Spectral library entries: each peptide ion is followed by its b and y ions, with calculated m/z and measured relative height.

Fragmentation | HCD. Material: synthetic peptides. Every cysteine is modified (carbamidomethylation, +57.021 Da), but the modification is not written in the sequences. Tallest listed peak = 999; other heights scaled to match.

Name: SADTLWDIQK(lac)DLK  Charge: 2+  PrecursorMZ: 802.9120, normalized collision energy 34
m/z:147.113 abundance:75 assignment:y(1) | m/z:159.076 abundance:249 assignment:b(2) | m/z:260.197 abundance:119 assignment:y(2) | m/z:274.103 abundance:259 assignment:b(3) | m/z:375.151 abundance:351 assignment:b(4) | m/z:375.224 abundance:123 assignment:y(3) | m/z:488.235 abundance:105 assignment:b(5) | m/z:559.298 abundance:15 assignment:y(8)++ |
m/z:575.340 abundance:277 assignment:y(4) | m/z:673.317 abundance:11 assignment:b(11)++ | m/z:674.314 abundance:41 assignment:b(6) | m/z:703.398 abundance:197 assignment:y(5) | m/z:789.341 abundance:23 assignment:b(7) | m/z:816.483 abundance:303 assignment:y(6) | m/z:902.425 abundance:11 assignment:b(8) | m/z:931.509 abundance:622 assignment:y(7) |
m/z:1117.589 abundance:999 assignment:y(8) | m/z:1230.673 abundance:193 assignment:y(9) | m/z:1331.721 abundance:59 assignment:y(10) | m/z:1446.747 abundance:41 assignment:y(11)

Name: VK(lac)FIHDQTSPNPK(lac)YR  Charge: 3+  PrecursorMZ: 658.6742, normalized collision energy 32
m/z:175.119 abundance:470 assignment:y(1) | m/z:300.192 abundance:467 assignment:b(2) | m/z:318.179 abundance:335 assignment:y(4)++ | m/z:338.182 abundance:84 assignment:y(2) | m/z:349.205 abundance:18 assignment:b(5)++ | m/z:375.201 abundance:45 assignment:y(5)++ | m/z:406.719 abundance:77 assignment:b(6)++ | m/z:423.727 abundance:321 assignment:y(6)++ |
m/z:467.243 abundance:25 assignment:y(7)++ | m/z:470.748 abundance:182 assignment:b(7)++ | m/z:517.767 abundance:1 assignment:y(8)++ | m/z:521.272 abundance:89 assignment:b(8)++ | m/z:538.298 abundance:70 assignment:y(3) | m/z:560.344 abundance:60 assignment:b(4) | m/z:564.788 abundance:7 assignment:b(9)++ | m/z:581.796 abundance:5 assignment:y(9)++ |
m/z:613.314 abundance:21 assignment:b(10)++ | m/z:635.351 abundance:993 assignment:y(4) | m/z:697.403 abundance:65 assignment:b(5) | m/z:707.839 abundance:164 assignment:y(11)++ | m/z:749.394 abundance:161 assignment:y(5) | m/z:764.381 abundance:11 assignment:y(12)++ | m/z:812.430 abundance:102 assignment:b(6) | m/z:818.920 abundance:2 assignment:b(13)++ |
m/z:837.915 abundance:143 assignment:y(13)++ | m/z:846.447 abundance:999 assignment:y(6) | m/z:900.452 abundance:1 assignment:b(14)++ | m/z:933.479 abundance:181 assignment:y(7) | m/z:937.973 abundance:177 assignment:y(14)++ | m/z:940.489 abundance:110 assignment:b(7) | m/z:1034.526 abundance:115 assignment:y(8) | m/z:1041.536 abundance:64 assignment:b(8) |
m/z:1128.568 abundance:84 assignment:b(9) | m/z:1162.585 abundance:35 assignment:y(9) | m/z:1277.612 abundance:59 assignment:y(10) | m/z:1339.664 abundance:4 assignment:b(11) | m/z:1414.671 abundance:9 assignment:y(11)

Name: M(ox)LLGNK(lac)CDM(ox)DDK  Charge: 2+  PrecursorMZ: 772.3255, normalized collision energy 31
m/z:147.113 abundance:999 assignment:y(1) | m/z:261.127 abundance:875 assignment:b(2) | m/z:262.140 abundance:542 assignment:y(2) | m/z:374.211 abundance:840 assignment:b(3) | m/z:377.167 abundance:187 assignment:y(3) | m/z:431.232 abundance:20 assignment:b(4) | m/z:510.728 abundance:32 assignment:b(8)++ | m/z:524.202 abundance:222 assignment:y(4) |
m/z:545.275 abundance:123 assignment:b(5) | m/z:585.724 abundance:26 assignment:y(9)++ | m/z:639.229 abundance:157 assignment:y(5) | m/z:641.759 abundance:97 assignment:b(10)++ | m/z:1170.440 abundance:66 assignment:y(9)

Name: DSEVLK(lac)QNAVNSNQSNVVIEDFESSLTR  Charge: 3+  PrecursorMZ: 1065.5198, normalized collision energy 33
m/z:175.119 abundance:414 assignment:y(1) | m/z:332.109 abundance:500 assignment:b(3) | m/z:389.251 abundance:83 assignment:y(3) | m/z:431.177 abundance:628 assignment:b(4) | m/z:476.283 abundance:119 assignment:y(4) | m/z:544.261 abundance:181 assignment:b(5) | m/z:563.315 abundance:215 assignment:y(5) | m/z:692.357 abundance:165 assignment:y(6) |
m/z:744.377 abundance:167 assignment:b(6) | m/z:839.426 abundance:497 assignment:y(7) | m/z:954.453 abundance:449 assignment:y(8) | m/z:1057.516 abundance:286 assignment:b(9) | m/z:1083.495 abundance:826 assignment:y(9) | m/z:1156.584 abundance:97 assignment:b(10) | m/z:1196.579 abundance:999 assignment:y(10) | m/z:1295.648 abundance:959 assignment:y(11) |
m/z:1394.716 abundance:107 assignment:y(12) | m/z:1595.791 abundance:207 assignment:y(14) | m/z:1686.793 abundance:119 assignment:b(15)

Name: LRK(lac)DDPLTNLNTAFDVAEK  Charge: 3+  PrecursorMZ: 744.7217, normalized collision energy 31
m/z:147.113 abundance:766 assignment:y(1) | m/z:270.192 abundance:31 assignment:b(2) | m/z:276.155 abundance:163 assignment:y(2) | m/z:281.148 abundance:8 assignment:y(5)++ | m/z:347.193 abundance:352 assignment:y(3) | m/z:350.685 abundance:196 assignment:b(5)++ | m/z:354.682 abundance:27 assignment:y(6)++ | m/z:390.200 abundance:58 assignment:y(7)++ |
m/z:399.211 abundance:440 assignment:b(6)++ | m/z:440.724 abundance:74 assignment:y(8)++ | m/z:446.261 abundance:380 assignment:y(4) | m/z:455.753 abundance:112 assignment:b(7)++ | m/z:470.309 abundance:26 assignment:b(3) | m/z:506.277 abundance:350 assignment:b(8)++ | m/z:554.288 abundance:229 assignment:y(10)++ | m/z:561.288 abundance:254 assignment:y(5) |
m/z:563.299 abundance:159 assignment:b(9)++ | m/z:585.336 abundance:175 assignment:b(4) | m/z:619.841 abundance:163 assignment:b(10)++ | m/z:676.862 abundance:4 assignment:b(11)++ | m/z:700.362 abundance:999 assignment:b(5) | m/z:708.356 abundance:347 assignment:y(6) | m/z:718.375 abundance:52 assignment:y(13)++ | m/z:762.904 abundance:12 assignment:b(13)++ |
m/z:766.901 abundance:25 assignment:y(14)++ | m/z:779.393 abundance:418 assignment:y(7) | m/z:797.415 abundance:407 assignment:b(6) | m/z:836.439 abundance:9 assignment:b(14)++ | m/z:880.441 abundance:585 assignment:y(8) | m/z:910.499 abundance:573 assignment:b(7) | m/z:943.486 abundance:9 assignment:b(16)++ | m/z:994.484 abundance:768 assignment:y(9) |
m/z:1011.547 abundance:185 assignment:b(8) | m/z:1107.568 abundance:234 assignment:y(10) | m/z:1125.590 abundance:328 assignment:b(9) | m/z:1221.611 abundance:221 assignment:y(11) | m/z:1238.674 abundance:46 assignment:b(10) | m/z:1322.659 abundance:158 assignment:y(12)

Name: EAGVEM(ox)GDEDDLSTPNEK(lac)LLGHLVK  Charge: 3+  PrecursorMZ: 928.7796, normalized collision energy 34
m/z:147.113 abundance:513 assignment:y(1) | m/z:201.087 abundance:78 assignment:b(2) | m/z:246.181 abundance:108 assignment:y(2) | m/z:258.108 abundance:370 assignment:b(3) | m/z:357.177 abundance:168 assignment:b(4) | m/z:359.265 abundance:100 assignment:y(3) | m/z:553.346 abundance:403 assignment:y(5) | m/z:660.388 abundance:391 assignment:y(11)++ |
m/z:666.430 abundance:372 assignment:y(6) | m/z:710.912 abundance:164 assignment:y(12)++ | m/z:779.514 abundance:267 assignment:y(7) | m/z:979.630 abundance:178 assignment:y(8) | m/z:1164.400 abundance:143 assignment:b(11) | m/z:1214.581 abundance:274 assignment:y(21)++ | m/z:1222.715 abundance:159 assignment:y(10) | m/z:1319.768 abundance:999 assignment:y(11) |
m/z:1420.816 abundance:150 assignment:y(12) | m/z:1507.848 abundance:249 assignment:y(13)

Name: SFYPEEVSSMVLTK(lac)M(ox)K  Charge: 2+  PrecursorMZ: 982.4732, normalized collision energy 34
m/z:147.113 abundance:77 assignment:y(1) | m/z:235.108 abundance:759 assignment:b(2) | m/z:294.148 abundance:394 assignment:y(2) | m/z:398.171 abundance:93 assignment:b(3) | m/z:494.264 abundance:384 assignment:y(3) | m/z:595.312 abundance:659 assignment:y(4) | m/z:624.266 abundance:21 assignment:b(5) | m/z:708.396 abundance:549 assignment:y(5) |
m/z:753.309 abundance:65 assignment:b(6) | m/z:783.891 abundance:229 assignment:y(13)++ | m/z:807.464 abundance:293 assignment:y(6) | m/z:865.423 abundance:69 assignment:y(14)++ | m/z:938.505 abundance:165 assignment:y(7) | m/z:1025.537 abundance:250 assignment:y(8) | m/z:1112.569 abundance:999 assignment:y(9) | m/z:1211.637 abundance:400 assignment:y(10) |
m/z:1340.680 abundance:299 assignment:y(11) | m/z:1469.723 abundance:186 assignment:y(12) | m/z:1566.775 abundance:403 assignment:y(13)

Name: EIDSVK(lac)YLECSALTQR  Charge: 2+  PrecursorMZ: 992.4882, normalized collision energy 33
m/z:175.119 abundance:721 assignment:y(1) | m/z:243.134 abundance:495 assignment:b(2) | m/z:303.178 abundance:433 assignment:y(2) | m/z:358.161 abundance:267 assignment:b(3) | m/z:404.225 abundance:999 assignment:y(3) | m/z:445.193 abundance:365 assignment:b(4) | m/z:517.309 abundance:484 assignment:y(4) | m/z:544.261 abundance:71 assignment:b(5) |
m/z:588.346 abundance:366 assignment:y(5) | m/z:620.803 abundance:32 assignment:y(10)++ | m/z:675.378 abundance:581 assignment:y(6) | m/z:744.377 abundance:113 assignment:b(6) | m/z:835.409 abundance:29 assignment:y(7) | m/z:907.441 abundance:75 assignment:b(7) | m/z:964.452 abundance:75 assignment:y(8) | m/z:1149.567 abundance:38 assignment:b(9)

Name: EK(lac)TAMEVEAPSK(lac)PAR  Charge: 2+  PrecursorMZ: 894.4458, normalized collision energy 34
m/z:175.119 abundance:999 assignment:y(1) | m/z:343.209 abundance:193 assignment:y(3) | m/z:727.410 abundance:522 assignment:y(6) | m/z:798.447 abundance:292 assignment:y(7) | m/z:927.489 abundance:218 assignment:y(8) | m/z:1026.558 abundance:480 assignment:y(9) | m/z:1155.600 abundance:184 assignment:y(10) | m/z:1458.726 abundance:210 assignment:y(13)